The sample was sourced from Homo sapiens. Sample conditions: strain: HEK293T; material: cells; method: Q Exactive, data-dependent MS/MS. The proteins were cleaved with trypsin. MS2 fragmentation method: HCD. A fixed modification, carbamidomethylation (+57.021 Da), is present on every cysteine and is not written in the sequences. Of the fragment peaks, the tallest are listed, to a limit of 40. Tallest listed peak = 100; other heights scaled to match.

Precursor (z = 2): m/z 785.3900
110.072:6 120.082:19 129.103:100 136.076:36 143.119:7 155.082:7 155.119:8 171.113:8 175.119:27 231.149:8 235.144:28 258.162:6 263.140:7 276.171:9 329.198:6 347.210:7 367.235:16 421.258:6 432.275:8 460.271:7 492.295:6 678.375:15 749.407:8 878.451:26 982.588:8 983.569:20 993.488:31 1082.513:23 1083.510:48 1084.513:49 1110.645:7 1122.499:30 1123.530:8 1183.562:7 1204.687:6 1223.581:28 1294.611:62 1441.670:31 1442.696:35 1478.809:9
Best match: KFATEDEAWAFVR (99%)
Modified residues: none; Elemental formula: C73H104N18O21; Monoisotopic mass: 1568.7623 Da; Matched intensity: 40%; From protein: Ribonuclease H1 (RNASEH1, O60930); Location: 60-72; Measured neutral mass: 1568.765 Da
Assignments: 120.082 -> imm. F | 175.119 -> y1+ | 258.162 -> b2-H2O+ | 276.171 -> b2+ | 329.198 -> b3-H2O+ | 347.210 -> b3+ | 421.258 -> y3+ | 492.295 -> y4+ | 678.375 -> y5+ | 749.407 -> y6+ | 878.451 -> y7+ | 993.488 -> y8+ | 1122.499 -> y9+ | 1223.581 -> y10+ | 1294.611 -> y11+ | 1441.670 -> y12+